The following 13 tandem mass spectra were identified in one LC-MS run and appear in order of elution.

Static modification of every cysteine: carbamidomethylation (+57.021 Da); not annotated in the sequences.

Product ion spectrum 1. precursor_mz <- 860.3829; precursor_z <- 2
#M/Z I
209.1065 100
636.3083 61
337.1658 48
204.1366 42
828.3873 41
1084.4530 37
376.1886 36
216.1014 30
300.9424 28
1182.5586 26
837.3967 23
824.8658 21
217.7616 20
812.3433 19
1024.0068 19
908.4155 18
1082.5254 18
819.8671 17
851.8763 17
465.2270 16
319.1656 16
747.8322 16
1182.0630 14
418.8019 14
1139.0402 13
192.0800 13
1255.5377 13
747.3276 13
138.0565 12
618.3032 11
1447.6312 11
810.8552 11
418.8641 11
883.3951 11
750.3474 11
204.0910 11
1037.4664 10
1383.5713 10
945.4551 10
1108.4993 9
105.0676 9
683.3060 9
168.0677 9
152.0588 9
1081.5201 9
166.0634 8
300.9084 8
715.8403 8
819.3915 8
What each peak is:
- 204.1366: y2
- 319.1656: y3
- 376.1886: y4
- 636.3083: y6
- 750.3474: y7
- 837.3967: y8
- 908.4155: y9
- 1037.4664: y10
- 1108.4993: y11
- 1255.5377: y12
- 1383.5713: y13
- 824.8658: y15²⁺
- 209.1065: b2
- 337.1658: b3
- 465.2270: b4
- 683.3060: b6
- 812.3433: b7
- 883.3951: b8
- 1084.4530: b10
- 618.3032: y6-H2O
- 747.3276: y14-H2O²⁺
- 747.8322: y14-NH3²⁺
- 828.3873: precursor-CH4SO²⁺
- 851.8763: precursor-NH3²⁺
Best match: AHQQM(ox)AEASNPYGDGK, probability 99%
Formula: C70H106N22O27S

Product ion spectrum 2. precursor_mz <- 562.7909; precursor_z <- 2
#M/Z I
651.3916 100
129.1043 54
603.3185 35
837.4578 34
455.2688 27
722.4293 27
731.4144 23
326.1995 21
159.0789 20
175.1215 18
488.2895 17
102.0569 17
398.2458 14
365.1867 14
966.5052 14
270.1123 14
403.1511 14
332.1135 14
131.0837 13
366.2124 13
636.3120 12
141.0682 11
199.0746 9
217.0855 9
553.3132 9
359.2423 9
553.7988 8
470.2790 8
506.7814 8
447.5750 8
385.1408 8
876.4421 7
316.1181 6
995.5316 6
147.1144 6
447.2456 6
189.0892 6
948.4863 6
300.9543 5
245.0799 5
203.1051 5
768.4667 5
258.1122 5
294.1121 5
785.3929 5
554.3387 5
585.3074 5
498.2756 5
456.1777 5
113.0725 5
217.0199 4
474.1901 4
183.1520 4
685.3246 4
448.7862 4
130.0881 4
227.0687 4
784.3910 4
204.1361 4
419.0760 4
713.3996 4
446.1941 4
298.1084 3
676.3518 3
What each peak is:
- 147.1144: y1
- 398.2458: y4
- 455.2688: y5
- 554.3387: y6
- 651.3916: y7
- 326.1995: y7²⁺
- 722.4293: y8
- 837.4578: y9
- 966.5052: y10
- 159.0789: b2
- 403.1511: b4
- 474.1901: b5
- 129.1043: y1-H2O
- 130.0881: y1-NH3
- 948.4863: y10-H2O
- 141.0682: b2-H2O
- 270.1123: b3-H2O
- 385.1408: b4-H2O
- 456.1777: b5-H2O
- 131.0837: a2
- 446.1941: a5
- 189.0892: int(SE-CO)
- 199.0746: int(SE-H2O)
- 217.0855: int(SE)
- 227.0687: int(ED-H2O)
- 245.0799: int(ED)
- 298.1084: int(EDA-H2O)
- 316.1181: int(EDA)
- 332.1135: int(SED)
- 102.0569: imm. E
Best match: ASEDAPVGPGPK, probability 99%
Formula: C48H77N13O18

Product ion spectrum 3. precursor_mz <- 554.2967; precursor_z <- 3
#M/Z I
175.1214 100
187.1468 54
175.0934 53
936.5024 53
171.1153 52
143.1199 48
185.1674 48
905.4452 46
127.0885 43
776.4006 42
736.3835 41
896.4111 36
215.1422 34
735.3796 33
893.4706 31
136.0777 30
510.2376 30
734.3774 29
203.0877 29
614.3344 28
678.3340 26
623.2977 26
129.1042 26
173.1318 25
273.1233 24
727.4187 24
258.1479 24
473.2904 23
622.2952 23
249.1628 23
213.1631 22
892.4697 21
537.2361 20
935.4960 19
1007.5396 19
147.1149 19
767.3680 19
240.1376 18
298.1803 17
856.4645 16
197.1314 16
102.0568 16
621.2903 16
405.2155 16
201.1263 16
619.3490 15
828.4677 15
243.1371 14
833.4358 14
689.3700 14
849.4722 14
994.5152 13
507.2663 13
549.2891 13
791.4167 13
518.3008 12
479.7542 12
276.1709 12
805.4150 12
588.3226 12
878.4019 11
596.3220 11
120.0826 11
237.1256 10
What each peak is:
- 175.1214: y1
- 276.1709: y2
- 405.2155: y3
- 518.3008: y4
- 619.3490: y5
- 734.3774: y6
- 805.4150: y7
- 614.3344: b5
- 727.4187: b6
- 856.4645: b7
- 127.0885: b2-NH3²⁺
- 596.3220: b5-H2O
- 828.4677: a7
- 102.0568: imm. E
Best match: RIQESLEADTIETR, probability 99%
Formula: C68H117N21O27

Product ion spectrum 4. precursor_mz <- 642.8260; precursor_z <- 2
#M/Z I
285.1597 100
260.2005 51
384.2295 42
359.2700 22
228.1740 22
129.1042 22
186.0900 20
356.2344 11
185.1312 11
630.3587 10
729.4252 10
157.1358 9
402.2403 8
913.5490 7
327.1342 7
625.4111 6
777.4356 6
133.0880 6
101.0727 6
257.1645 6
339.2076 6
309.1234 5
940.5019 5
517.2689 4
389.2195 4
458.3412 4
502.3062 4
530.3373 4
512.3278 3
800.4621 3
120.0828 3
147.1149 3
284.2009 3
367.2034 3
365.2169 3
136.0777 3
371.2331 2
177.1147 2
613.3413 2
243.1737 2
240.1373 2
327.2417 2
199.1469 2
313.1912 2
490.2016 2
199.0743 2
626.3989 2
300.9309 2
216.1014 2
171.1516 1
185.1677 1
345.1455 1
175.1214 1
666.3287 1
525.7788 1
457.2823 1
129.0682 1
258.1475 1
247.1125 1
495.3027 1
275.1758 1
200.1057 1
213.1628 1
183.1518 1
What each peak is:
- 147.1149: y1
- 275.1758: y2
- 389.2195: y3
- 502.3062: y4
- 777.4356: y6
- 940.5019: y7
- 345.1455: b3
- 129.1042: y1-H2O
- 257.1645: y2-H2O
- 258.1475: y2-NH3
- 613.3413: y5-NH3
- 199.0743: b2-H2O
- 327.1342: b3-H2O
- 490.2016: b4-H2O
- 101.0727: imm. Q
- 120.0828: imm. F
- 136.0777: imm. Y
Best match: ESQYFQLNQK, probability 90%
Formula: C57H85N15O19

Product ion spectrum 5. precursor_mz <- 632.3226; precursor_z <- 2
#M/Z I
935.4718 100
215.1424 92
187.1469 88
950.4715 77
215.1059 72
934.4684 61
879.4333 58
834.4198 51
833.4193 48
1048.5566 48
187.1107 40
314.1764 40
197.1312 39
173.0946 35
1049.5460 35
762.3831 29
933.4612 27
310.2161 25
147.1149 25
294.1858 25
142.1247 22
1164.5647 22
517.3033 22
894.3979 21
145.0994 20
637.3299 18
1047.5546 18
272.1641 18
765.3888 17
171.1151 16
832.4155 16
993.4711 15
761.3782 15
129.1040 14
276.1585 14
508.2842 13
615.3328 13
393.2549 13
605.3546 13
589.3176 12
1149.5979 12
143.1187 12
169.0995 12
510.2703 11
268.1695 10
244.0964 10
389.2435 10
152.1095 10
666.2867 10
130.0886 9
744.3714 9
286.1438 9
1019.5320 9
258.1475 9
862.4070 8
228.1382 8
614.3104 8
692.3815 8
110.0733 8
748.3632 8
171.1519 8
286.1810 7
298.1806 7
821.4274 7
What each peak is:
- 147.1149: y1
- 294.1858: y2
- 393.2549: y3
- 508.2842: y4
- 637.3299: y5
- 765.3888: y6
- 879.4333: y7
- 950.4715: y8
- 1049.5460: y9
- 1164.5647: y10
- 215.1059: b2
- 314.1764: b3
- 129.1040: y1-H2O
- 130.0886: y1-NH3
- 748.3632: y6-NH3
- 862.4070: y7-NH3
- 187.1107: a2
- 286.1810: a3
- 286.1438: int(DVA)
Best match: VDVANQEDVFK, probability 99%
Formula: C55H86N14O20

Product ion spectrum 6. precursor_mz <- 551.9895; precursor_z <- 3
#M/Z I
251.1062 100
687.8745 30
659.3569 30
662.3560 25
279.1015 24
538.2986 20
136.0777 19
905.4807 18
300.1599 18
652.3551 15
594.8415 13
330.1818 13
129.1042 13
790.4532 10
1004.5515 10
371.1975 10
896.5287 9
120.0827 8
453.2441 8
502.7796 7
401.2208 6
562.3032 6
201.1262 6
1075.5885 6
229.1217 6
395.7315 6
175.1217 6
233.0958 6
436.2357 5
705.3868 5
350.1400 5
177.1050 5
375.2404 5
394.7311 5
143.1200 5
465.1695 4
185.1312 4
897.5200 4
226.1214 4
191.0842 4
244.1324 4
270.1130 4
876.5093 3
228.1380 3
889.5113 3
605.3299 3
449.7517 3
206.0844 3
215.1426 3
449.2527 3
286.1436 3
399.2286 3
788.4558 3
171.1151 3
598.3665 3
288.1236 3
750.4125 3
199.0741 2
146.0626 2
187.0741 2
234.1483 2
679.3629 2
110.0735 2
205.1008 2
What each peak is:
- 175.1217: y1
- 562.3032: y6
- 659.3569: y7
- 330.1818: y7²⁺
- 598.3665: b6
- 896.5287: b9
Best match: KALVGELQGVPGASATR, probability 90%
Formula: C71H124N22O23
Probably mixed in: DYADIAVDKGTEISR (3+), giving b2 279.1015, b3 350.1400, y3 375.2404, b4 465.1695, y5 605.3299, y6 662.3560, y7 790.4532, y8 905.4807, y9 1004.5515, y10 1075.5885

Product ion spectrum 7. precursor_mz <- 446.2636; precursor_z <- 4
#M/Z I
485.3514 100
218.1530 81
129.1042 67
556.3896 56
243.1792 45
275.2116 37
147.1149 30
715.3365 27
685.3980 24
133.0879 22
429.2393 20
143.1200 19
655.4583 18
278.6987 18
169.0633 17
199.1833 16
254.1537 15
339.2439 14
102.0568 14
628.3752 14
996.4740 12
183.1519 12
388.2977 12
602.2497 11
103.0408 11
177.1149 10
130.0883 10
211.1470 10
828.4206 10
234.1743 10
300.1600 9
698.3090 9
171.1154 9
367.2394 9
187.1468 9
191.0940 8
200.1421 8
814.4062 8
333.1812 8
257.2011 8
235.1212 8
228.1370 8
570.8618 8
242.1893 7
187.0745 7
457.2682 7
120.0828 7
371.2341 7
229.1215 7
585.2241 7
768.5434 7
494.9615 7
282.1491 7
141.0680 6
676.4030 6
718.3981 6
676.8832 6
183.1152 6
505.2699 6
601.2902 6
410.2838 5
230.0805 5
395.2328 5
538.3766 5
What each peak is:
- 147.1149: y1
- 275.2116: y2
- 388.2977: y3
- 485.3514: y4
- 243.1792: y4²⁺
- 556.3896: y5
- 278.6987: y5²⁺
- 655.4583: y6
- 768.5434: y7
- 570.8618: y10²⁺
- 628.3752: y11²⁺
- 685.3980: y12²⁺
- 457.2682: y12³⁺
- 494.9615: y13³⁺
- 187.0745: b2
- 300.1600: b3
- 129.1042: y1-H2O
- 130.0883: y1-NH3
- 257.2011: y2-H2O
- 676.8832: y12-NH3²⁺
- 169.0633: b2-H2O
- 282.1491: b3-H2O
- 395.2328: b4-H2O
- 996.4740: b9-H2O
- 102.0568: a1
- 143.1200: int(GL-CO)
- 171.1154: int(GL)
- 183.1519: int(PI-CO)
- 200.1421: int(LN-CO)
- 211.1470: int(PI)
- 228.1370: int(LN)
- 230.0805: int(ND)
- 242.1893: int(IK)
- 339.2439: int(PIK)
- 371.2341: int(KEL)
- 410.2838: int(APIK)
Best match: EGLLNDDKELVAPIKK, probability 99%
Formula: C79H136N20O26

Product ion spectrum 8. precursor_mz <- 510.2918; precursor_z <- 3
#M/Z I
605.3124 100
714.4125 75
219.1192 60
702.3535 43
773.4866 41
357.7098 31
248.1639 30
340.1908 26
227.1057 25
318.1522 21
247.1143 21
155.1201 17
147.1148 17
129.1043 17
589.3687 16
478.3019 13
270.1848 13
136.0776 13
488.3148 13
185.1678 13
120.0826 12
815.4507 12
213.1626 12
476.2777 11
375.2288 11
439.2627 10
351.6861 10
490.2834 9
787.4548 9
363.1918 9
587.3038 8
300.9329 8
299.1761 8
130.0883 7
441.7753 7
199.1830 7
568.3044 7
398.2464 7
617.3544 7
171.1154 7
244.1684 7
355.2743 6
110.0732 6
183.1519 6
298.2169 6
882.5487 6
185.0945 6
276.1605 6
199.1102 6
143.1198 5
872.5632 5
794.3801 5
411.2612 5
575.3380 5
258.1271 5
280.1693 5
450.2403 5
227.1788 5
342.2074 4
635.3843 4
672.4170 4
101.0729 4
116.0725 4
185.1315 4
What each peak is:
- 147.1148: y1
- 276.1605: y2
- 375.2288: y3
- 488.3148: y4
- 617.3544: y5
- 714.4125: y6
- 357.7098: y6²⁺
- 490.2834: b4
- 605.3124: b5
- 351.6861: b6²⁺
- 815.4507: b7
- 129.1043: y1-H2O
- 130.0883: y1-NH3
- 587.3038: b5-H2O
- 787.4548: a7
- 340.1908: int(LPE)
- 342.2074: int(EIV)
- 439.2627: int(PEIV)
- 568.3044: int(PEIVE)
- 136.0776: imm. Y
Best match: RLYGDPLPEIVEK, probability 99%
Formula: C70H113N17O21
Probably mixed in: M(ox)VAILLDTK (2+), giving b2 247.1143, y2 248.1639, b3 318.1522, y3 363.1918, y4 476.2777, y7 773.4866

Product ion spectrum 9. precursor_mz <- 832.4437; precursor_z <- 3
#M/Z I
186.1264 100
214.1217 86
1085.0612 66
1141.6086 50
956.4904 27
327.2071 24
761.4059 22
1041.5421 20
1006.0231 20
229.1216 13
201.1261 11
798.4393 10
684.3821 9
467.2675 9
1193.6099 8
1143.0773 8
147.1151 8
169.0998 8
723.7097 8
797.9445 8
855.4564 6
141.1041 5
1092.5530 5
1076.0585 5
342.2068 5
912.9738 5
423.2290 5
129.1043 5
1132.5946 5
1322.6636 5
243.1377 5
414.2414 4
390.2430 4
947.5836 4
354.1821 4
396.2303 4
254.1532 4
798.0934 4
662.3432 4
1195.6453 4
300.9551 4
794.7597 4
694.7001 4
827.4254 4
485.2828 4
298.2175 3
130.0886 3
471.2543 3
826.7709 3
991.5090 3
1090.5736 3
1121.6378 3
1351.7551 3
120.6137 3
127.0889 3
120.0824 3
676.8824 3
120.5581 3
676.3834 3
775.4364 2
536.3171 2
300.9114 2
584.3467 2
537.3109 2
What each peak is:
- 147.1151: y1
- 390.2430: y4
- 537.3109: y5
- 684.3821: y6
- 1195.6453: y11
- 1351.7551: y12
- 676.3834: y12²⁺
- 797.9445: y14²⁺
- 855.4564: y15²⁺
- 912.9738: y16²⁺
- 956.4904: y17²⁺
- 1006.0231: y18²⁺
- 1041.5421: y19²⁺
- 1085.0612: y20²⁺
- 723.7097: y20³⁺
- 1141.6086: y21²⁺
- 761.4059: y21³⁺
- 214.1217: b2
- 327.2071: b3
- 414.2414: b4
- 485.2828: b5
- 584.3467: b6
- 798.4393: b15²⁺
- 129.1043: y1-H2O
- 130.0886: y1-NH3
- 1076.0585: y20-H2O²⁺
- 1132.5946: y21-H2O²⁺
- 396.2303: b4-H2O
- 467.2675: b5-H2O
- 186.1264: a2
- 826.7709: precursor-NH3³⁺
- 201.1261: int(IS)
- 120.0824: imm. F
- 676.8824: y12²⁺+i
Best match: NVISAVSDDKDRPVVTDFFGSVK, probability 99%
Formula: C110H175N29O37
Probably mixed in: DLLETTDTLSLEEGK (2+), giving b2 229.1216, b3 342.2068, b4 471.2543, y6 662.3432, y7 775.4364, y9 991.5090, y10 1092.5530, y11 1193.6099

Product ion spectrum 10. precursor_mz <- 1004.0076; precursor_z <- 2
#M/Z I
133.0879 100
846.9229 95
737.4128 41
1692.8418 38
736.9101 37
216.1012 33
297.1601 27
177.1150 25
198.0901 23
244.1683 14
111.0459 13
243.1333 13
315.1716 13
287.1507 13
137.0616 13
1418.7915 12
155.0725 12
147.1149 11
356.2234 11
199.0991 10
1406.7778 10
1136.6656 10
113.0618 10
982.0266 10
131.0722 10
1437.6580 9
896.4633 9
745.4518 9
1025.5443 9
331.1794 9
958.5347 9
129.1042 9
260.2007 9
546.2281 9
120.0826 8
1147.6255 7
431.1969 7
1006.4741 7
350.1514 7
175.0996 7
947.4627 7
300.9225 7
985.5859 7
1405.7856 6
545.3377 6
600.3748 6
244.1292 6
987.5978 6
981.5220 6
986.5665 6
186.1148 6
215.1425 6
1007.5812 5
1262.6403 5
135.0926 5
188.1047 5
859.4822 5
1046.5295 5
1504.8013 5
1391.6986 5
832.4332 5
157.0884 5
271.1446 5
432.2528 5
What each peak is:
- 147.1149: y1
- 244.1683: y2
- 432.2528: y4
- 545.3377: y5
- 745.4518: y7
- 987.5978: y9
- 1147.6255: y10
- 1262.6403: y11
- 1391.6986: y12
- 1692.8418: y15
- 846.9229: y15²⁺
- 896.4633: y16²⁺
- 216.1012: b2
- 315.1716: b3
- 129.1042: y1-H2O
- 198.0901: b2-H2O
- 297.1601: b3-H2O
- 188.1047: a2
- 431.1969: int(PGFE)
- 546.2281: int(PGFED)
- 120.0826: imm. F
Best match: NTVPGFEDCELSILSTPK, probability 99%
Formula: C87H139N21O31S

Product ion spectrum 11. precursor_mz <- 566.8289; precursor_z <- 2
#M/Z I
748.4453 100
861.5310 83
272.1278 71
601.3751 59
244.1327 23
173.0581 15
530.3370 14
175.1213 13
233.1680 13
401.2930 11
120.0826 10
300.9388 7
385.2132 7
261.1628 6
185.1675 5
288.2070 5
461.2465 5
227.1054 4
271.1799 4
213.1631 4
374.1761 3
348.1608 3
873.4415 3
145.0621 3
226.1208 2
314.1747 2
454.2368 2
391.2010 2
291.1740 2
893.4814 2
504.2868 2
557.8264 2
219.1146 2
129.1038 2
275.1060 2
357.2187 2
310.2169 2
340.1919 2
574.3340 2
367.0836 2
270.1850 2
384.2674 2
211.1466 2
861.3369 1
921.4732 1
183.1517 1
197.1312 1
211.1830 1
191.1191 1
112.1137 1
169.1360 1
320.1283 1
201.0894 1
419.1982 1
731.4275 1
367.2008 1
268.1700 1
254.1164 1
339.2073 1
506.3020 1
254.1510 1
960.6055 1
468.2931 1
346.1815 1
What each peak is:
- 175.1213: y1
- 288.2070: y2
- 401.2930: y3
- 530.3370: y4
- 601.3751: y5
- 748.4453: y6
- 861.5310: y7
- 960.6055: y8
- 173.0581: b2
- 272.1278: b3
- 385.2132: b4
- 271.1799: y2-NH3
- 384.2674: y3-NH3
- 254.1164: b3-H2O
- 367.2008: b4-H2O
- 145.0621: a2
- 244.1327: a3
- 357.2187: a4
- 557.8264: precursor-H2O²⁺
- 185.1675: int(VL-CO)
- 191.1191: int(FA-CO)
- 201.0894: int(AE)
- 213.1631: int(VL)
- 219.1146: int(FA)
- 233.1680: int(LF-CO)
- 261.1628: int(LF)
- 270.1850: int(GVL)
- 314.1747: int(AEI)
- 348.1608: int(FAE)
- 461.2465: int(LFAE)
- 120.0826: imm. F
Best match: DGVLFAEIIR, probability 99%
Formula: C52H85N13O15

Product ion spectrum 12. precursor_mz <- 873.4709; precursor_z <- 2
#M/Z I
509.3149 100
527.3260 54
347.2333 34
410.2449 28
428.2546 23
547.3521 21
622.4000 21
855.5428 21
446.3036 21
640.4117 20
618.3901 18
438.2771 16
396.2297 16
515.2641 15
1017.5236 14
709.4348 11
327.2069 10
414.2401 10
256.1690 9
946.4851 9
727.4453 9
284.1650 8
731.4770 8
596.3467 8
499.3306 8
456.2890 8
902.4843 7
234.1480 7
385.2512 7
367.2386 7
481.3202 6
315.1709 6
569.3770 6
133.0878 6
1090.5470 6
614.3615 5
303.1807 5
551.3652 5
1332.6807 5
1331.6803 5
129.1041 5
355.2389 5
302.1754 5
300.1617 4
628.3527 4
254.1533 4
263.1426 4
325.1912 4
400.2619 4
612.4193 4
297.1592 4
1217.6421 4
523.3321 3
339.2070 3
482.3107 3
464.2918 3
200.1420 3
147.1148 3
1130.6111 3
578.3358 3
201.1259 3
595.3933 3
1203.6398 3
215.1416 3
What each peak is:
- 303.1807: y3
- 515.2641: y5
- 628.3527: y6
- 946.4851: y9
- 1017.5236: y10
- 1130.6111: y11
- 1217.6421: y12
- 1331.6803: y13
- 302.1754: b3
- 284.1650: b3-H2O
- 1332.6807: y13+i
Best match: STLLNSIAGNFLPDAGR, probability 90%
Formula: C76H124N22O25

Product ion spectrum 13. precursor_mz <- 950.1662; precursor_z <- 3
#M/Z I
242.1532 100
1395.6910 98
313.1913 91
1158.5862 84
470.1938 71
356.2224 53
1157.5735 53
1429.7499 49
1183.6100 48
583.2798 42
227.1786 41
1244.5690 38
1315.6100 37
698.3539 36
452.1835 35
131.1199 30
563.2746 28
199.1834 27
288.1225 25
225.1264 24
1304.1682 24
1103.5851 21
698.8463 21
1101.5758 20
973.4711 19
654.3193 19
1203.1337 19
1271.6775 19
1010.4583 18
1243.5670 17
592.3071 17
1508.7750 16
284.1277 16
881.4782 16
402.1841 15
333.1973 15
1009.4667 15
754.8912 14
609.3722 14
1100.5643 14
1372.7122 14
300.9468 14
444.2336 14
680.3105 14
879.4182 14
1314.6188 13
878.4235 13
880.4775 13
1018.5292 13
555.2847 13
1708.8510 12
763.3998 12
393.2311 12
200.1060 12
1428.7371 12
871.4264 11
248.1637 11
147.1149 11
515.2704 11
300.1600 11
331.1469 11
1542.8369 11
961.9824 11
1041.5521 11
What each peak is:
- 147.1149: y1
- 333.1973: y2
- 680.3105: y5
- 973.4711: y8
- 1183.6100: y10
- 592.3071: y10²⁺
- 1395.6910: y12
- 698.3539: y12²⁺
- 1508.7750: y13
- 754.8912: y13²⁺
- 1708.8510: y15
- 961.9824: y17²⁺
- 1018.5292: y18²⁺
- 1103.5851: y20²⁺
- 1203.1337: y22²⁺
- 1304.1682: y24²⁺
- 242.1532: b2
- 313.1913: b3
- 444.2336: b4
- 515.2704: b5
- 1041.5521: b10
- 225.1264: b2-NH3
- 199.1834: int(LL-CO)
- 200.1060: int(QA)
- 227.1786: int(LL)
- 300.1600: int(VAE)
- 331.1469: int(QAM)
- 402.1841: int(QAMA)
Best match: IQAMAQGLLDVAELPDPIGHVSEMWK, probability 99%
Formula: C127H202N32O38S2

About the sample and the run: Digestion protease: trypsin. Setup: Q Exactive HF-X, HCD.